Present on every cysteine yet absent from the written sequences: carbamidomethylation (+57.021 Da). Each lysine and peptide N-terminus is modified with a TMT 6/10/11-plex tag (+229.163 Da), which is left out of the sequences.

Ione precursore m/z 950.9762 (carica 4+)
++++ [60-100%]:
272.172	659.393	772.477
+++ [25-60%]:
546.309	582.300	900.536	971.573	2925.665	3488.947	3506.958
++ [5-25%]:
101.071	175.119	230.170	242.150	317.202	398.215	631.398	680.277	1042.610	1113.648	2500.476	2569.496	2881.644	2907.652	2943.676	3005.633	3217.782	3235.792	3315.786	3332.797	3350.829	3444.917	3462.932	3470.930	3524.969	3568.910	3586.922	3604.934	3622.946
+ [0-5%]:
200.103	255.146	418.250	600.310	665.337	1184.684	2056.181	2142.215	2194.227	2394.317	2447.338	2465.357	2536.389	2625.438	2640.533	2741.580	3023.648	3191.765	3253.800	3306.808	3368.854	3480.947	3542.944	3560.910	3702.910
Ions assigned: {"175.119": "y1", "272.172": "y2", "680.277": "y6", "317.202": "b1", "418.250": "b2", "546.309": "b3", "659.393": "b4", "772.477": "b5", "900.536": "b6", "971.573": "b7", "1042.610": "b8", "1113.648": "b9", "1184.684": "b10", "2056.181": "b16", "2500.476": "b18", "255.146": "y2-17", "398.215": "y4-98", "582.300": "y6-98", "2569.496": "b19-98", "2640.533": "b20-98", "2741.580": "b21-98", "3023.648": "b23-98", "631.398": "a4", "200.103": "int. QA", "242.150": "int. QL", "101.071": "imm. Q", "230.170": "whole tag"}
Suggested sequence: STQLLQAAAAEASLNKSKS(ph)ATTT(ph)PSGS(ph)PR (confidence 0.35); alternatively STQLLQAAAAEASLNKS(ph)KSATTT(ph)PSGS(ph)PR (confidence 0.15); alternatively STQLLQAAAAEASLNKSKSAT(ph)TT(ph)PSGS(ph)PR (confidence 0.10); alternatively STQLLQAAAAEASLNKSKS(ph)ATT(ph)TPSGS(ph)PR (confidence 0.10)
Measured neutral mass: 3799.876 Da

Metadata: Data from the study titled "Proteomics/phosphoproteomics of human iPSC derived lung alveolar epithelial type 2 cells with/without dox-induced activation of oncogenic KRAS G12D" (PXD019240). The sample was sourced from Homo sapiens. Sample details: strain: iPSC line with NKX2-1 GFP and SFTPC tdTomato reporters; material: iPSC-derived alveolar epithelial type 2 cells; genotype: doxycycline-inducible KRAS G12D in AAVS1; extract: phosphopeptide enrichment; tmt mix: doxycycline vs vehicle. Digestion was done with trypsin. MS instrument: Q Exactive HF-X. The software merged each recognised isotope cluster into one peak at charge 1.